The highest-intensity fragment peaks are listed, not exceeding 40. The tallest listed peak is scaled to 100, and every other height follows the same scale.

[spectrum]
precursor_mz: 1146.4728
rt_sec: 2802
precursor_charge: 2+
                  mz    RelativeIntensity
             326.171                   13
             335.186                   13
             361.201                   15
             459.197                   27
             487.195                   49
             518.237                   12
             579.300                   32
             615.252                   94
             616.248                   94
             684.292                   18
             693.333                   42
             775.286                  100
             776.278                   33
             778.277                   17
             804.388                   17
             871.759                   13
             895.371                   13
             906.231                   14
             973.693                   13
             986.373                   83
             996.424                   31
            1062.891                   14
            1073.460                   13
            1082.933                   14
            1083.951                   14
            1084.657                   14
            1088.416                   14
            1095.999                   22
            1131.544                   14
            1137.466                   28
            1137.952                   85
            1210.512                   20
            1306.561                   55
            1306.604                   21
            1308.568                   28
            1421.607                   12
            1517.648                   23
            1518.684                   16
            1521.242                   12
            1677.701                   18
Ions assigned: y2 361.201, a4 459.197, b4 487.195, y4 579.300, b5 615.252, b6 775.286, y6-NH3 804.388, b8 986.373, y16²⁺ 996.424, y18-H2O²⁺ 1073.460, parent-H2O²⁺ 1137.466, parent-NH3²⁺ 1137.952, y11 1306.561, y13 1517.648, y14 1677.701
Peptide call: (cam)-AGDWQC(cam)PNPGC(cam)GNQNFAWR, probability 0.40
Neutral mass: 2290.931 Da

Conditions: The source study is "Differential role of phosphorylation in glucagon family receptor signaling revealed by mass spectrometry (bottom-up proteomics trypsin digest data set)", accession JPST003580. The biological material was derived from Homo sapiens. The sample: strain: FreeStyle 293-F; material: cells; treatment: vehicle (DMSO); time: 10 min. Peptides were generated by digestion with trypsin.